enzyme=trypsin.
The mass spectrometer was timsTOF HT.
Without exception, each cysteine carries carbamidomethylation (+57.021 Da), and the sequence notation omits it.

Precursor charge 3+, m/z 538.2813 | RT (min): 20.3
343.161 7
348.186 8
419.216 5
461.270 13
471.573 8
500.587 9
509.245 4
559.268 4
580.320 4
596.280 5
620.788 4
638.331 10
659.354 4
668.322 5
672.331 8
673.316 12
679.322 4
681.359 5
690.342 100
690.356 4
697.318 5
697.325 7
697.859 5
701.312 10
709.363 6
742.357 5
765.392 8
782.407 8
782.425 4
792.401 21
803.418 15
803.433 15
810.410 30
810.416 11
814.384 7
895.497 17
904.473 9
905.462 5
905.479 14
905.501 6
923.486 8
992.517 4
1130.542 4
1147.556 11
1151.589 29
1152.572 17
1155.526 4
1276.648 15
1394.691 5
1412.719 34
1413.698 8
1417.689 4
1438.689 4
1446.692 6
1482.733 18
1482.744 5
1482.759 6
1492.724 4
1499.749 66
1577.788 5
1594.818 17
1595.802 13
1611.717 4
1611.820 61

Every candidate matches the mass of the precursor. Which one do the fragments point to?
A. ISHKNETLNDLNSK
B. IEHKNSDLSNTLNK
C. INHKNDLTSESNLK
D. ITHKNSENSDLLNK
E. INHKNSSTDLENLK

Answer: A (ISHKNETLNDLNSK).

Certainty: 99%
Marked peaks:
  690.342 y6
  1499.749 y13
  1412.719 y12
  810.410 b7
  792.401 b7-18
  1482.733 y13-17
  1152.572 b10
  895.497 a8
  803.418 y7
  905.479 b8-18
  461.270 y4
  673.316 y6-17
  1147.556 y10
  638.331 y11^2+
  500.587 y13^3+
  904.473 y8
  672.331 y6-18
  923.486 b8
  471.573 y12^3+
  348.186 y3
  343.161 LND internal
  709.363 b6
  1394.691 y12-18
  697.859 y12-18^2+
  1130.542 y10-17
  509.245 HKNE internal
  580.320 b5
  690.356 b12^2+
  559.268 y5-17